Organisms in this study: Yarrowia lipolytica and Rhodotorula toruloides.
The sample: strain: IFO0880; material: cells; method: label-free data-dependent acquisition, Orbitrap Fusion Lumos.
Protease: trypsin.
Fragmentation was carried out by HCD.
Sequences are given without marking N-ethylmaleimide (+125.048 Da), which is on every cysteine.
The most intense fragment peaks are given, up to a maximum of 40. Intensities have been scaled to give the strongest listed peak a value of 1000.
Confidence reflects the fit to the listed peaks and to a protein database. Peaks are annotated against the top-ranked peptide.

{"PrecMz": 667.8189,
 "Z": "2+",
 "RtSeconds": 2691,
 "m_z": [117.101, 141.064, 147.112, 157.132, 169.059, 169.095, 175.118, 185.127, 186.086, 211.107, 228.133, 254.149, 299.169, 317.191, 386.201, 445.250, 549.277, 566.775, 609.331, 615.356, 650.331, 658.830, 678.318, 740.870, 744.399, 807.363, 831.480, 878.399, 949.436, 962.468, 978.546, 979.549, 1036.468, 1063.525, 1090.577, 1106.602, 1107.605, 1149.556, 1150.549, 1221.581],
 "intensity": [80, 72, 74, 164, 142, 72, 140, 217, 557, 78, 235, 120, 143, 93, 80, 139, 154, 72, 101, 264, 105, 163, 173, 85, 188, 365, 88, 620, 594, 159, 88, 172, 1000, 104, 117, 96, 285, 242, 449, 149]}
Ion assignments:
m/z 1036.468: y9
m/z 878.399: y7
m/z 949.436: y8
m/z 186.086: b2
m/z 807.363: y6
m/z 1149.556: y10
m/z 228.133: internal NL
m/z 678.318: y5
m/z 549.277: y4
m/z 299.169: b3
m/z 169.059: b2-NH3
m/z 175.118: y1
m/z 386.201: b4
m/z 566.775: y10-NH3^2
Proposed peptides:
1) ANLSAAEESWTR, firm, 99%
Modifications: none
Chemical formula: C56H87N17O21
Intensity explained: 55%
Cleavages seen: 8 of 11
Protein: BY PROTMAP: gi|472585579|gb|EMS23130.1| nucleoprotein TPR [Rhodosporidium toruloides NP11] gi|647400737|emb|CDR46462.1| RHTO0S12e04720g1_1 [Rhodosporidium toruloides] (FGENESH: predicted gene_14.70, A0A0K3CLX6)
Taxon: Rhodotorula toruloides